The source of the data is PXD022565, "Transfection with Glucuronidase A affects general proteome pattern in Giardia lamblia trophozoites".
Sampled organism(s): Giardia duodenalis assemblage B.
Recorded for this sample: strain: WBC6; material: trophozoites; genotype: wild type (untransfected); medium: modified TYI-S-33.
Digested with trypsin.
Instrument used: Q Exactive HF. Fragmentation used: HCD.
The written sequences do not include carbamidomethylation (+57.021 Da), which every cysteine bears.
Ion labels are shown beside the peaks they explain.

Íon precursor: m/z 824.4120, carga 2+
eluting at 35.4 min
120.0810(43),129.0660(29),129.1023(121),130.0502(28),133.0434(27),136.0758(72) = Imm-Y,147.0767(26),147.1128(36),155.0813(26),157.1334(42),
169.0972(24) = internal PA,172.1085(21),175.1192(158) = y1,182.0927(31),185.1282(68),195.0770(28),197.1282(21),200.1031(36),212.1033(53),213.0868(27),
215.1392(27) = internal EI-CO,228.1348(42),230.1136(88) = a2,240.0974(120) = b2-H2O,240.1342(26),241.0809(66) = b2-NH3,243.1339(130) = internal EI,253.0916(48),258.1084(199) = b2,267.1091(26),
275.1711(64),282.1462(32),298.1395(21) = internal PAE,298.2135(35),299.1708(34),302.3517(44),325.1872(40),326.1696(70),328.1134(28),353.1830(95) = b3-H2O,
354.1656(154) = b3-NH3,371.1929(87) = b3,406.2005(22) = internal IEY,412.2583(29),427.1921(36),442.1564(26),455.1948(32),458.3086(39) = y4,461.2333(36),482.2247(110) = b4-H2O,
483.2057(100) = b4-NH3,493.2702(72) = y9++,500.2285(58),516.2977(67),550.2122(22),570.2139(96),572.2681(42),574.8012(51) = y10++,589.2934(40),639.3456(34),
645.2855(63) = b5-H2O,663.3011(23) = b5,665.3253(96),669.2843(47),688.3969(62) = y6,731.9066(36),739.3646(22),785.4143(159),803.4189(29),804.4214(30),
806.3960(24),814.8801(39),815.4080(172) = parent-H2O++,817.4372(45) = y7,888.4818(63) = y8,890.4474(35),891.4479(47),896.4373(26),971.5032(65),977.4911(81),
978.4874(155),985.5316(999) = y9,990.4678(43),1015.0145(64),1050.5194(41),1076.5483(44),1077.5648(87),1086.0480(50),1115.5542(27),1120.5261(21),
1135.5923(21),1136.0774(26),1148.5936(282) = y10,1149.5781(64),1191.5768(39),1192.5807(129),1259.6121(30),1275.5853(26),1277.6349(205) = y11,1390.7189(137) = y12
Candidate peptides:
#1 QEIEYPAETEAVIR 0.99
Calculated mass: 1646.8152 Da
Explained intensity: 53%